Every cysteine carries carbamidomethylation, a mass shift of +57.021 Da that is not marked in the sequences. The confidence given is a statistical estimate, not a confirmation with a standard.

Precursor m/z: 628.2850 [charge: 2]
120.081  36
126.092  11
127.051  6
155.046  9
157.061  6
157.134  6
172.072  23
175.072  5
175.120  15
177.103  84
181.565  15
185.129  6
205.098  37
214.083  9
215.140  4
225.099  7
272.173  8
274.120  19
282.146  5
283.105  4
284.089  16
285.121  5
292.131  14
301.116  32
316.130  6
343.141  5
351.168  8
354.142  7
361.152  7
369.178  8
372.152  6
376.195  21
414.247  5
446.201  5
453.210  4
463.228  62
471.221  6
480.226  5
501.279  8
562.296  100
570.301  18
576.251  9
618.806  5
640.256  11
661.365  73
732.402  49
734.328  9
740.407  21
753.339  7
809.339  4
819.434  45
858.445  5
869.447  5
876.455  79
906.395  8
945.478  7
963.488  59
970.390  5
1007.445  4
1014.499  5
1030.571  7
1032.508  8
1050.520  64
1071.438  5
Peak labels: [(175.120, "y_1"), (480.226, "y_4"), (640.256, "y_5"), (753.339, "y_6"), (970.390, "y_8"), (1071.438, "y_9"), (185.129, "b_2"), (906.395, "y_8-CH4SO"), (1007.445, "y_9-CH4SO"), (157.134, "a_2")]
Proposed peptide: LATGCLCGTM(+15.99)R (0.90)
Mods: oxidation on M10
Theoretical neutral mass: 1254.5519 Da
Precursor error: +2.8 ppm
Explained intensity: 6%
Cleavages seen: 6 of 10
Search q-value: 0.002
From protein: Aminodeoxychorismate lyase (ABZ2, Q03266)
Protein positions: 321-331
Species: Saccharomyces cerevisiae
Residues the ladder does not order: L1-A2, G4-C5, G8-M10

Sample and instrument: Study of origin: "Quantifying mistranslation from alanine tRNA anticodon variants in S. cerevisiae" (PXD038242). This one is from Saccharomyces cerevisiae. Experimental condition: material: cells; medium: medium lacking leucine and uracil. Protein cleavage by trypsin. Instrument and fragmentation method: Orbitrap Eclipse, HCD.